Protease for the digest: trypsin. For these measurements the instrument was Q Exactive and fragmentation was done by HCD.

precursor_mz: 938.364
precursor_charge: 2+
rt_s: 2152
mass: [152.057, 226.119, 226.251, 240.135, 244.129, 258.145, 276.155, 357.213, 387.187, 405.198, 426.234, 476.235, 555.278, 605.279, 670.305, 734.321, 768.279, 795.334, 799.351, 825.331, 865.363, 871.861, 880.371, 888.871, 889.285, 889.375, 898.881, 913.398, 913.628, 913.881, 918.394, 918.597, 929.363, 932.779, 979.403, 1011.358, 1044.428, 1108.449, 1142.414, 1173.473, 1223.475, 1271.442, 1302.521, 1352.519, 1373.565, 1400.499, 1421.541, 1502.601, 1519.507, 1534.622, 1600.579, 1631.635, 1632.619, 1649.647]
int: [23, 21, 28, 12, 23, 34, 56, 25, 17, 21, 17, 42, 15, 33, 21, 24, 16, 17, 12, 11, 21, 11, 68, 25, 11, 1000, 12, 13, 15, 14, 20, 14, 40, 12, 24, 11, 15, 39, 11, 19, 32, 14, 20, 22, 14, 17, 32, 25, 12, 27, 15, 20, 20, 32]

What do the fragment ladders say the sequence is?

With a charge of 2+, the precursor at m/z 938.364 amounts to 1874.713 Da as a neutral molecule.

With water plus a proton (19.018) as the starting point, the y ladder from the C-terminus reads:
y2 276.155: +257.137 = a gap that fits E + K, or R + T (order open)
y3 405.198: +129.043 = E
y4 476.235: +71.037 = A
y5 605.279: +129.044 = E
y6 734.321: +129.042 = E
y7 865.363: +131.042 = M
y8 979.403: +114.040 = N
y9 1108.449: +129.046 = E
y10 1223.475: +115.026 = D
y11 1352.519: +129.044 = E
y12 1519.507: +166.988 = S(+79.97)
Final y -> MH+: 356.21 = a stretch of undetermined residues

Series: b; read from: N-terminus; start: a proton (1.007):
b2 244.129: +243.122 = a gap that fits D + K, or R + S (order open)
b3 357.213: +113.084 = L/I
b ion 768.279: +411.066 = a stretch of undetermined residues
b ion 1011.358: +243.079 = a gap that fits D + Q, or E + N (order open)
b ion 1142.414: +131.056 = M
b ion 1271.442: +129.028 = E
b ion 1400.499: +129.057 = E
b ion 1600.579: +200.080 = a gap that fits A + E (order open)
From the final b ion to the full peptide (MH+, water subtracted): 257.13 = a gap that fits A + W, or E + K, or R + T (order open)

Putting the steps together: (243.122 Da)LS(ph)EDENMEEAE(257.137 Da). This is not a full sequence. I and L are not distinguished.

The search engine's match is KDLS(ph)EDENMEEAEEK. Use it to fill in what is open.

Gap 243.122 -> KD (243.122)
Gap 257.137 -> EK (257.138)
The whole peptide comes to 1874.713 Da, against 1874.713 measured.

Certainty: very high, 99%
Fragment assignments: 276.155: y2; 405.198: y3; 476.235: y4; 605.279: y5; 734.321: y6; 865.363: y7; 979.403: y8; 1108.449: y9; 1223.475: y10; 1352.519: y11; 1519.507: y12; 244.129: b2; 357.213: b3; 768.279: b6; 1011.358: b8; 1142.414: b9; 1271.442: b10; 1400.499: b11; 1600.579: b13; 258.145: y2-H2O; 387.187: y3-H2O; 1421.541: y12-H3PO4; 1534.622: y13-H3PO4; 1649.647: y14-H3PO4; 825.331: y14-H3PO4(2+); 226.119: b2-H2O; 426.234: b4-H3PO4; 555.278: b5-H3PO4; 670.305: b6-H3PO4; 799.351: b7-H3PO4; 913.398: b8-H3PO4; 1044.428: b9-H3PO4; 1173.473: b10-H3PO4; 1302.521: b11-H3PO4; 1373.565: b12-H3PO4; 1502.601: b13-H3PO4; 1631.635: b14-H3PO4; 889.375: prec-H3PO4(2+); 929.363: prec-H2O(2+)